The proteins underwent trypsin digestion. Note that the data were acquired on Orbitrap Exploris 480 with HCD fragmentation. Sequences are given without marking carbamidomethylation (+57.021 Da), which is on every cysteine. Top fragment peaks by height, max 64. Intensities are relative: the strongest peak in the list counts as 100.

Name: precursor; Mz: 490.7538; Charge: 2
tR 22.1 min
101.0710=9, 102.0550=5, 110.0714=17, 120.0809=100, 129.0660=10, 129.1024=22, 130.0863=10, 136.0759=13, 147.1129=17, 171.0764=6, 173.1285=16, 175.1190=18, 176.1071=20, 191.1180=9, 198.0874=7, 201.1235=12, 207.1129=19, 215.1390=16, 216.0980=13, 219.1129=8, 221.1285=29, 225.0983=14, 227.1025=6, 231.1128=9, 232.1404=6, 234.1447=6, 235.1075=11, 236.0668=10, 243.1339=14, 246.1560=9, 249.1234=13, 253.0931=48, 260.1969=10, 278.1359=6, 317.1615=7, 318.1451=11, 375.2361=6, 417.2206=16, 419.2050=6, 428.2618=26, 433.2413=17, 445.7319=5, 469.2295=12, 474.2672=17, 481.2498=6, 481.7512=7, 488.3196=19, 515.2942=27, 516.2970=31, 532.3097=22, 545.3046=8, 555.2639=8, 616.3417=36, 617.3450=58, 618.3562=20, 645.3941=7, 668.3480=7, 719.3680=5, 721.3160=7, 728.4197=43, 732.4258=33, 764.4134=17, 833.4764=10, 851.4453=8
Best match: DHPEIELK
P(correct): 98%
Alternatives: none
Molecular formula: C43H69N11O15
Theoretical neutral mass: 979.4975 Da
Error: -4.5 ppm
Matched intensity: 21%
Backbone bonds with an ion: 4 of 7
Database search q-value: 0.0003
Neutral mass: 979.493 Da
Order taken from the database: P3-E6
Matched peaks:
147.1129 y1 +K
260.1969 y2 +L
728.4197 y6
433.2413 y7++ +H
253.0931 b2 +DH
721.3160 b6
129.1024 y1-H2O
130.0863 y1-NH3
225.0983 a2
481.7512 precursor-H2O++
102.0550 immonium E
110.0714 immonium H